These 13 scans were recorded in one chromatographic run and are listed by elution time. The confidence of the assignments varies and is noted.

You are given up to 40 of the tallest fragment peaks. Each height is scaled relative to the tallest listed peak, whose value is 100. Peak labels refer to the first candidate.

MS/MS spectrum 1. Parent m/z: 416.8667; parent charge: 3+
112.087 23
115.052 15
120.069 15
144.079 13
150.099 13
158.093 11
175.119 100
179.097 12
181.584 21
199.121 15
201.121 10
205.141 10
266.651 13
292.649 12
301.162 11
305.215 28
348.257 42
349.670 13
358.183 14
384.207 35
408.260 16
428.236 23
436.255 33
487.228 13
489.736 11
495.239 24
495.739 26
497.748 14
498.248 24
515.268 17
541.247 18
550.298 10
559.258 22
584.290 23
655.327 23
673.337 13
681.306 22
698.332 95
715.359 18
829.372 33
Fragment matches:
| m/z | ion |
|---|---|
| 175.12 | y1 |
| 266.65 | y4²⁺ |
| 436.26 | b1 |
| 550.30 | b2 |
| 158.09 | y1-NH3 |
| 428.24 | y3-NH3 |
| 515.27 | y4-NH3 |
| 301.16 | y5-H3PO4²⁺ |
| 715.36 | y6-H3PO4 |
| 358.18 | y6-H3PO4²⁺ |
| 408.26 | a1 |
| 384.21 | p-H3PO4³⁺ |
| 112.09 | immonium R-NH3 |
| 305.22 | tag ion |
Leading candidate: (tmtpro)-MNS(ph)SNRR
Posterior probability: 95%
Elemental formula: C39[13C]7H83N16[15N]2O18PS | Mass error: +1.3 ppm | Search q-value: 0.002 | Order not shown by the fragments: S4-R6

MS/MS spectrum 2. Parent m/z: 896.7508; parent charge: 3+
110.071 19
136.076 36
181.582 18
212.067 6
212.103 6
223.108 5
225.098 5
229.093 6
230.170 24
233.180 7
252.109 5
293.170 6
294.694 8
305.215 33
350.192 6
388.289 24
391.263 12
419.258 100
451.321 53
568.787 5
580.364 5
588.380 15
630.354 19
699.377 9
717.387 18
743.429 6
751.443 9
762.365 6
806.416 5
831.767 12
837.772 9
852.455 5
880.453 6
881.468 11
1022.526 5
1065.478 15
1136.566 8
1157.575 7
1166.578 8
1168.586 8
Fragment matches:
| m/z | ion |
|---|---|
| 451.32 | y1 |
| 580.36 | y2 |
| 743.43 | y3 |
| 419.26 | b1 |
| 1065.48 | b7 |
| 806.42 | b9²⁺ |
| 391.26 | a1 |
| 229.09 | internal-NN |
| 136.08 | immonium Y |
| 305.22 | tag ion |
Leading candidate: (tmtpro)-NSSENNDK(tmtpro)NS(ph)S(ph)YEK(tmtpro)
Posterior probability: 75%

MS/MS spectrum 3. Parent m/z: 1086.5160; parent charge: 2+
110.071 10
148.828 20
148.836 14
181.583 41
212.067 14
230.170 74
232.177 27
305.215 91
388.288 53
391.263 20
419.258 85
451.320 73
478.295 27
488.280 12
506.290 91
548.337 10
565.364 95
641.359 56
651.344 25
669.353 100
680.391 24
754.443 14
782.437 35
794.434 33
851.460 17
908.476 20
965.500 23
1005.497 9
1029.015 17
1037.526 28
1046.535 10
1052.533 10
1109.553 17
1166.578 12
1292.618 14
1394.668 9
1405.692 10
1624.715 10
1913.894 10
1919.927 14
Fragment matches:
| m/z | ion |
|---|---|
| 451.32 | y1 |
| 565.36 | y2 |
| 680.39 | y3 |
| 794.43 | y4 |
| 908.48 | y5 |
| 1109.55 | y7 |
| 419.26 | b1 |
| 506.29 | b2 |
| 669.35 | b3 |
| 782.44 | b4 |
| 548.34 | y2-NH3 |
| 1005.50 | y6-NH3 |
| 1292.62 | y9-H3PO4 |
| 1405.69 | y10-H3PO4 |
| 488.28 | b2-H2O |
| 651.34 | b3-H2O |
| 851.46 | b5-H3PO4 |
| 965.50 | b6-H3PO4 |
| 1052.53 | b7-H3PO4 |
| 1166.58 | b8-H3PO4 |
| 1394.67 | b10-H3PO4 |
| 391.26 | a1 |
| 478.30 | a2 |
| 641.36 | a3 |
| 754.44 | a4 |
| 1037.53 | p-H3PO4²⁺ |
| 305.22 | tag ion |
Leading candidate: (tmtpro)-NSYIS(ph)NSNNNDNK(tmtpro)
Posterior probability: 95%
Elemental formula: C74[13C]14H141N22[15N]4O35P | Mass error: +1.5 ppm | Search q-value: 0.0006 | Order not shown by the fragments: S5-N6, S7-N8

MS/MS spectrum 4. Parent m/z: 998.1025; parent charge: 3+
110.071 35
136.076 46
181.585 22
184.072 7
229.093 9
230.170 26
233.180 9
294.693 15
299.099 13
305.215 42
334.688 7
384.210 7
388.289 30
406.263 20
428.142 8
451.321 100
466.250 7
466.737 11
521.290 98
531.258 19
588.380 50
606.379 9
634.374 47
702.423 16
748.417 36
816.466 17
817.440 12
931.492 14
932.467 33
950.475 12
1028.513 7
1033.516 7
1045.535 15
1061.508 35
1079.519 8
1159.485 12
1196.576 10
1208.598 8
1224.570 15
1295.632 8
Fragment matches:
| m/z | ion |
|---|---|
| 451.32 | y1 |
| 588.38 | y2 |
| 294.69 | y2²⁺ |
| 702.42 | y3 |
| 816.47 | y4 |
| 931.49 | y5 |
| 466.25 | y5²⁺ |
| 1045.54 | y6 |
| 1208.60 | y7 |
| 1295.63 | y8 |
| 406.26 | b1 |
| 521.29 | b2 |
| 634.37 | b3 |
| 748.42 | b4 |
| 1159.49 | b7 |
| 1028.51 | y6-NH3 |
| 817.44 | b5-H3PO4 |
| 932.47 | b6-H3PO4 |
| 1061.51 | b7-H3PO4 |
| 1224.57 | b8-H3PO4 |
| 606.38 | a3 |
| 229.09 | internal-NN |
| 110.07 | immonium H |
| 136.08 | immonium Y |
| 305.22 | tag ion |
Leading candidate: (tmtpro)-TDINS(ph)DEYM(ox)NNSYNDNNHK(tmtpro)
Posterior probability: 99%
Elemental formula: C108[13C]14H185N30[15N]4O49PS | Mass error: +0.6 ppm | Order not shown by the fragments: S5-E7, Y8-N11

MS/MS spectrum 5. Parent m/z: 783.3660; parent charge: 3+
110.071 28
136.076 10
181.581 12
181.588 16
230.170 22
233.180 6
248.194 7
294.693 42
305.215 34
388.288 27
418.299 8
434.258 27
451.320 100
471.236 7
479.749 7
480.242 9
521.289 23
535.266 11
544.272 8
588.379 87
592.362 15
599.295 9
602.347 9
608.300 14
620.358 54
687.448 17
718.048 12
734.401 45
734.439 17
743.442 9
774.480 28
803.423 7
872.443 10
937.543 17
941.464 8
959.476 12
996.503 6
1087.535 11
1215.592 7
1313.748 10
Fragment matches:
| m/z | ion |
|---|---|
| 451.32 | y1 |
| 588.38 | y2 |
| 294.69 | y2²⁺ |
| 687.45 | y3 |
| 774.48 | y4 |
| 937.54 | y5 |
| 434.26 | b1 |
| 521.29 | b2 |
| 620.36 | b3 |
| 734.40 | b4 |
| 602.35 | b3-H2O |
| 803.42 | b5-H2O |
| 592.36 | a3 |
| 110.07 | immonium H |
| 136.08 | immonium Y |
| 305.22 | tag ion |
Leading candidate: (tmtpro)-ESVNSS(ph)S(ph)QQYSVHK(tmtpro)
Posterior probability: 55%
Runners-up: (tmtpro)-ESVNS(ph)SS(ph)QQYSVHK(tmtpro) (confidence 20%); (tmtpro)-ESVNS(ph)S(ph)SQQYSVHK(tmtpro) (confidence 20%)

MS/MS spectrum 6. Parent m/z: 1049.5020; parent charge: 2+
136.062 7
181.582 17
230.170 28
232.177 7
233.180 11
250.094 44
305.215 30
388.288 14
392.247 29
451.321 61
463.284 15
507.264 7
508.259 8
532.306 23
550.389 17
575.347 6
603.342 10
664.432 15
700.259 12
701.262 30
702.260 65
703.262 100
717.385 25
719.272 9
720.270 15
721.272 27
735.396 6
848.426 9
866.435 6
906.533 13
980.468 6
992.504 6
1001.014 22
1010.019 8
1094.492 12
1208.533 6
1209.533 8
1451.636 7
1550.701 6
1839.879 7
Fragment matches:
| m/z | ion |
|---|---|
| 451.32 | y1 |
| 550.39 | y2 |
| 664.43 | y3 |
| 906.53 | y5 |
| 392.25 | b1 |
| 463.28 | b2 |
| 532.31 | b3-H3PO4 |
| 603.34 | b4-H3PO4 |
| 717.39 | b5-H3PO4 |
| 848.43 | b6-H3PO4 |
| 1094.49 | b8-H3PO4 |
| 1208.53 | b9-H3PO4 |
| 305.22 | tag ion |
| 1209.53 | b9-H3PO4+i |
Leading candidate: (tmtpro)-SAS(ph)ANMMDNQNVK(tmtpro)
Posterior probability: 99%
Elemental formula: C70[13C]14H143N20[15N]4O31PS2 | Mass error: +0.6 ppm | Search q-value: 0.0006 | Order not shown by the fragments: S3-D8, N9-Q10

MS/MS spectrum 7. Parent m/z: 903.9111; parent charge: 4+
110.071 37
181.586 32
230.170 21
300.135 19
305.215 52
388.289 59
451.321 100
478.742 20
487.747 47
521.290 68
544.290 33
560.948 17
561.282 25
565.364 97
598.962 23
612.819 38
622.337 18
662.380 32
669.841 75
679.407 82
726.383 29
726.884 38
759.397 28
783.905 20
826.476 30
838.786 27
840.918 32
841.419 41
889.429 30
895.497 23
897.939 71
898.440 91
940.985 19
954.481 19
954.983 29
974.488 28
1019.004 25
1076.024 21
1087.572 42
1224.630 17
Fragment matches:
| m/z | ion |
|---|---|
| 451.32 | y1 |
| 565.36 | y2 |
| 679.41 | y3 |
| 826.48 | y4 |
| 521.29 | b2 |
| 622.34 | b3 |
| 759.40 | b4 |
| 974.49 | b6 |
| 487.75 | b6²⁺ |
| 1087.57 | b7 |
| 544.29 | b7²⁺ |
| 1224.63 | b8 |
| 612.82 | b8²⁺ |
| 669.84 | b9²⁺ |
| 726.38 | b10²⁺ |
| 840.92 | b12²⁺ |
| 560.95 | b12³⁺ |
| 897.94 | b13²⁺ |
| 598.96 | b13³⁺ |
| 954.48 | b14²⁺ |
| 1019.00 | b15²⁺ |
| 1076.02 | b16²⁺ |
| 662.38 | y3-NH3 |
| 895.50 | y5-H3PO4 |
| 478.74 | b6-H2O²⁺ |
| 889.43 | b13-NH3²⁺ |
| 110.07 | immonium H |
| 305.22 | tag ion |
| 561.28 | b12³⁺+i |
| 726.88 | b10²⁺+i |
| 841.42 | b12²⁺+i |
| 898.44 | b13²⁺+i |
| 954.98 | b14²⁺+i |
Leading candidate: (tmtpro)-TDTHTNIHNINDNIENSSS(ph)QS(ph)FNNK(tmtpro)
Posterior probability: 35%
Runners-up: (tmtpro)-TDTHTNIHNINDNIENSS(ph)SQS(ph)FNNK(tmtpro) (confidence 35%); (tmtpro)-TDTHTNIHNINDNIENS(ph)SSQS(ph)FNNK(tmtpro) (confidence 25%)

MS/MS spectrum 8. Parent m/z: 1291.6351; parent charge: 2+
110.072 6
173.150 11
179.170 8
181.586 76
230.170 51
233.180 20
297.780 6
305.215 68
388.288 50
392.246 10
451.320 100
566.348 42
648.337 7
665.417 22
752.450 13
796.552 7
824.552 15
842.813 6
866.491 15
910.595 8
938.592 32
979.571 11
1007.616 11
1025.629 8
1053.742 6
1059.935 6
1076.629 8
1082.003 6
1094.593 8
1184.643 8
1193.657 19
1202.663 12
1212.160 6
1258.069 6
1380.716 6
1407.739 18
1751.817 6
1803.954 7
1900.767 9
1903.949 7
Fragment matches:
| m/z | ion |
|---|---|
| 451.32 | y1 |
| 566.35 | y2 |
| 665.42 | y3 |
| 752.45 | y4 |
| 866.49 | y5 |
| 979.57 | y6 |
| 1094.59 | y7 |
| 392.25 | b1 |
| 824.55 | b2 |
| 938.59 | b3 |
| 1025.63 | b4 |
| 1007.62 | b4-H2O |
| 796.55 | a2 |
| 910.60 | a3 |
| 305.22 | tag ion |
Leading candidate: (tmtpro)-SK(tmtpro)NSS(ph)T(ph)DDINSVDK(tmtpro)
Posterior probability: 75%
Runners-up: (tmtpro)-SK(tmtpro)NS(ph)S(ph)TDDINSVDK(tmtpro) (confidence 15%); (tmtpro)-SK(tmtpro)NS(ph)ST(ph)DDINSVDK(tmtpro) (confidence 5%)

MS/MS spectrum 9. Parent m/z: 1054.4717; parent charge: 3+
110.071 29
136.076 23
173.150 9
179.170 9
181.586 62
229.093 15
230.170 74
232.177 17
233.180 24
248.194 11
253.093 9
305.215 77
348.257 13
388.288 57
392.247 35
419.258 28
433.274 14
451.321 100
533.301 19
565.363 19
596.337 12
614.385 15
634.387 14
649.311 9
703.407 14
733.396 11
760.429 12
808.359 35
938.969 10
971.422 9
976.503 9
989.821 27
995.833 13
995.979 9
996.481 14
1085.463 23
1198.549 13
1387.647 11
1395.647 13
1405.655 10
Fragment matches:
| m/z | ion |
|---|---|
| 451.32 | y1 |
| 565.36 | y2 |
| 419.26 | b1 |
| 533.30 | b2 |
| 808.36 | b4 |
| 971.42 | b5 |
| 1085.46 | b6 |
| 1198.55 | b7 |
| 634.39 | y3-H3PO4 |
| 136.08 | immonium Y |
| 305.22 | tag ion |
Leading candidate: (tmtpro)-NNC(cam)DYNIK(tmtpro)EDDES(ph)GSS(ph)NK(tmtpro)
Posterior probability: 45%
Runners-up: (tmtpro)-NNC(cam)DYNIK(tmtpro)EDDESGS(ph)S(ph)NK(tmtpro) (confidence 45%); (tmtpro)-NNC(cam)DYNIK(tmtpro)EDDES(ph)GS(ph)SNK(tmtpro) (confidence 5%)

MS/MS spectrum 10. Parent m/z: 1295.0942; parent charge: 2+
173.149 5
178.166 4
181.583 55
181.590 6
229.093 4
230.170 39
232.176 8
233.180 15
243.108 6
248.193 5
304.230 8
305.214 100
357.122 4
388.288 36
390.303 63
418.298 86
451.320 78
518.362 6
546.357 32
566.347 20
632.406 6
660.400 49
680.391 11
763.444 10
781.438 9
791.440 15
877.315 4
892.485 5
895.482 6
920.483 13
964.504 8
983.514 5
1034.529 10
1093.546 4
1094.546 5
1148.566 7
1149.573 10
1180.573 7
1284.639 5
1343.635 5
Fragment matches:
| m/z | ion |
|---|---|
| 451.32 | y1 |
| 566.35 | y2 |
| 680.39 | y3 |
| 781.44 | y4 |
| 895.48 | y5 |
| 418.30 | b1 |
| 546.36 | b2 |
| 660.40 | b3 |
| 791.44 | b4 |
| 920.48 | b5 |
| 1034.53 | b6 |
| 1148.57 | b7 |
| 964.50 | y6-H3PO4 |
| 1093.55 | y7-H3PO4 |
| 1180.57 | y8-H3PO4 |
| 1343.64 | y9-H3PO4 |
| 390.30 | a1 |
| 518.36 | a2 |
| 632.41 | a3 |
| 763.44 | a4 |
| 892.49 | a5 |
| 229.09 | internal-NN |
| 243.11 | internal-QN |
| 305.21 | tag ion |
| 1094.55 | y7-H3PO4+i |
Leading candidate: (tmtpro)-IQNMENNYSES(ph)NTNDK(tmtpro)
Posterior probability: 90%
Runners-up: (tmtpro)-IQNMENNYS(ph)ESNTNDK(tmtpro) (confidence 5%)
Elemental formula: C91[13C]14H168N25[15N]4O42PS | Mass error: +1.1 ppm | Order not shown by the fragments: Y8-S11

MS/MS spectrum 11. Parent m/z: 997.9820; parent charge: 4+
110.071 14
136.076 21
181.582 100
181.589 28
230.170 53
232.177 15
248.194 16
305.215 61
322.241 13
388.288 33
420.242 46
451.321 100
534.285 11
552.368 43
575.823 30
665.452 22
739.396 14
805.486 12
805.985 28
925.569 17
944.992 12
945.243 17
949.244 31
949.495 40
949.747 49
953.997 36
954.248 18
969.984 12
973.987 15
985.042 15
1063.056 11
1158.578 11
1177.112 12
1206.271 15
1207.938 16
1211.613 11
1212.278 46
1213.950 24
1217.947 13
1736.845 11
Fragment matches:
| m/z | ion |
|---|---|
| 451.32 | y1 |
| 552.37 | y2 |
| 665.45 | y3 |
| 925.57 | y5 |
| 805.49 | y11²⁺ |
| 420.24 | b1 |
| 534.29 | b2 |
| 575.82 | b5-H3PO4²⁺ |
| 136.08 | immonium Y |
| 305.22 | tag ion |
Leading candidate: (tmtpro)-DNK(tmtpro)S(ph)DYENS(ph)EANEDNIRITSPYLTK(tmtpro)
Posterior probability: 50%
Runners-up: (tmtpro)-DNK(tmtpro)S(ph)DYENSEANEDNIRITS(ph)PYLTK(tmtpro) (confidence 20%); (tmtpro)-DNK(tmtpro)S(ph)DY(ph)ENSEANEDNIRITSPYLTK(tmtpro) (confidence 10%)

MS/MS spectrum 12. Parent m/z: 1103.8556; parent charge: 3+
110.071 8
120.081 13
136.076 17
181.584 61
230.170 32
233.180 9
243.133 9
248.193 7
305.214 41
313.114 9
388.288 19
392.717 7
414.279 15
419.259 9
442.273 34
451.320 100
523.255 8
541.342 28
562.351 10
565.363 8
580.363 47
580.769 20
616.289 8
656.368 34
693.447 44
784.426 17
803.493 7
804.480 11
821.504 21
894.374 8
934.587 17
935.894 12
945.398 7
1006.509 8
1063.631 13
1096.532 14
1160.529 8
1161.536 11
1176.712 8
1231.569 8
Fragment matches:
| m/z | ion |
|---|---|
| 451.32 | y1 |
| 580.36 | y2 |
| 693.45 | y3 |
| 821.50 | y4 |
| 934.59 | y5 |
| 1063.63 | y6 |
| 1176.71 | y7 |
| 442.27 | b1 |
| 541.34 | b2 |
| 656.37 | b3 |
| 784.43 | b4 |
| 392.72 | b4²⁺ |
| 523.26 | b6²⁺ |
| 1160.53 | b7 |
| 580.77 | b7²⁺ |
| 1231.57 | b8 |
| 616.29 | b8²⁺ |
| 562.35 | y2-H2O |
| 803.49 | y4-H2O |
| 804.48 | y4-NH3 |
| 1096.53 | b7-CH4SO |
| 894.37 | b13-H3PO4²⁺ |
| 414.28 | a1 |
| 243.13 | internal-LE |
| 110.07 | immonium H |
| 120.08 | immonium F |
| 305.21 | tag ion |
| 1161.54 | b7+i |
Leading candidate: (tmtpro)-HVDQM(ox)NDAES(ph)EDNTFLELQLEK(tmtpro)
Posterior probability: 90%
Runners-up: (tmtpro)-HVDQM(ox)NDAESEDNT(ph)FLELQLEK(tmtpro) (confidence 5%)
Elemental formula: C125[13C]14H220N31[15N]4O53PS | Mass error: +1.3 ppm | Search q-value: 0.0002 | Order not shown by the fragments: M5-N6, E9-F15

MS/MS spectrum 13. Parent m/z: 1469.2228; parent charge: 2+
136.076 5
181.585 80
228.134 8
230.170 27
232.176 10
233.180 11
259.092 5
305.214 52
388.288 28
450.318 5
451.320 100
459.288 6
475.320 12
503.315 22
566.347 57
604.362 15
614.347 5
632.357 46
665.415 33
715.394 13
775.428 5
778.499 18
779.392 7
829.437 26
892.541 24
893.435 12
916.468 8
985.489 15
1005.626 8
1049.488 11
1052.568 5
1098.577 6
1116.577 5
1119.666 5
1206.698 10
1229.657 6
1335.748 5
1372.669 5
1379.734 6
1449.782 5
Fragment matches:
| m/z | ion |
|---|---|
| 451.32 | y1 |
| 566.35 | y2 |
| 665.42 | y3 |
| 778.50 | y4 |
| 892.54 | y5 |
| 1005.63 | y6 |
| 1119.67 | y7 |
| 1206.70 | y8 |
| 1335.75 | y9 |
| 1449.78 | y10 |
| 503.32 | b2 |
| 632.36 | b3 |
| 779.39 | b4 |
| 893.44 | b5 |
| 614.35 | b3-H2O |
| 715.39 | b4-CH4SO |
| 829.44 | b5-CH4SO |
| 916.47 | b6-CH4SO |
| 1049.49 | b7-H3PO4 |
| 475.32 | a2 |
| 604.36 | a3 |
| 228.13 | internal-NL |
| 305.21 | tag ion |
Leading candidate: (tmtpro)-PTEM(ox)NSS(ph)LLDNESNLNLVDK(tmtpro)
Posterior probability: 55%
Runners-up: (tmtpro)-PTEM(ox)NS(ph)SLLDNESNLNLVDK(tmtpro) (confidence 45%)

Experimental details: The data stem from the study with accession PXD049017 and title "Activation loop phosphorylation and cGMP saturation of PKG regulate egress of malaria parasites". The sample material stems from Plasmodium falciparum 3D7. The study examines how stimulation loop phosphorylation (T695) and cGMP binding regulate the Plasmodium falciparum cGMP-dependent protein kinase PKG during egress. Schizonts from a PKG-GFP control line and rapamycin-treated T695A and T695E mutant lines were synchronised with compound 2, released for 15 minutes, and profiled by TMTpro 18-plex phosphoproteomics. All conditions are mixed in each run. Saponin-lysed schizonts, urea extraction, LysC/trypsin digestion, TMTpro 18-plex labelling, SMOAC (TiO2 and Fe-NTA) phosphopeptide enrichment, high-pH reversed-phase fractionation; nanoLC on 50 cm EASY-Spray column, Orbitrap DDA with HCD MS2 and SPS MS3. Experimental condition: strain: 3D7; material: schizonts; treatment: compound 2 for 2 h then washout for 15 min; extract: phosphopeptides (SMOAC TiO2 and Fe-NTA), high pH reversed-phase fraction; tmt mix: PKG-GFP control, pkg T695A and pkg T695E lines (rapamycin treated), 3 biological x 2 technical replicates; fraction: 4. The peptides result from digestion with trypsin. Mass spectrometer Orbitrap Eclipse, fragmentation HCD.